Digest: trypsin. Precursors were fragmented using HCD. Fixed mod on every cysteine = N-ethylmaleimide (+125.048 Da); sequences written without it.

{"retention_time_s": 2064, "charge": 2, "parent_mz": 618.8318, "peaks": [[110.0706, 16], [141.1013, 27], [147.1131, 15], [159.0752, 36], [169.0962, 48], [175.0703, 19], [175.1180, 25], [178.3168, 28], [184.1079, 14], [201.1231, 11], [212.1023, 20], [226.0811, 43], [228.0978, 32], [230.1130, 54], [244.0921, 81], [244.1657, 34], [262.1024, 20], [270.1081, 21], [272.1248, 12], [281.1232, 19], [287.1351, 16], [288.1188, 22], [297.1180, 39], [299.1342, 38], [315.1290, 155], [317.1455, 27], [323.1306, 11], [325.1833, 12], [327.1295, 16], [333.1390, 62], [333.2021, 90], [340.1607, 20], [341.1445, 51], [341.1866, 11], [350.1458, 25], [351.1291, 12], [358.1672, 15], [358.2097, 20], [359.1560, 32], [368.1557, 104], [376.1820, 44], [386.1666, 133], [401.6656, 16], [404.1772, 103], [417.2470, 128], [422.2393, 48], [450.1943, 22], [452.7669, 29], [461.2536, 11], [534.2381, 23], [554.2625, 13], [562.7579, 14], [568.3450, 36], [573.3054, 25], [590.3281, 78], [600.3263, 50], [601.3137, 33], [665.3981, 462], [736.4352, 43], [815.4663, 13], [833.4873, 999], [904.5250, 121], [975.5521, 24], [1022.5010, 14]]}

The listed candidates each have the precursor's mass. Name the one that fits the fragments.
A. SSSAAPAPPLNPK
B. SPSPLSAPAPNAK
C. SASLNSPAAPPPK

Answer: A

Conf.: secure, 99%
Annotated peaks:
147.1131	y1
244.1657	y2
358.2097	y3
568.3450	y5
665.3981	y6
333.2021	y6^2
736.4352	y7
833.4873	y8
417.2470	y8^2
904.5250	y9
452.7669	y9^2
175.0703	b2
262.1024	b3
333.1390	b4
404.1772	b5
244.0921	b3-H2O
315.1290	b4-H2O
386.1666	b5-H2O
376.1820	a5
141.1013	internal AP-CO
159.0752	internal SA
169.0962	internal AP
184.1079	internal NP-CO
212.1023	internal NP
230.1130	internal SAA
317.1455	internal SSAA
422.2393	internal PPLN
590.3281	internal PAPPLN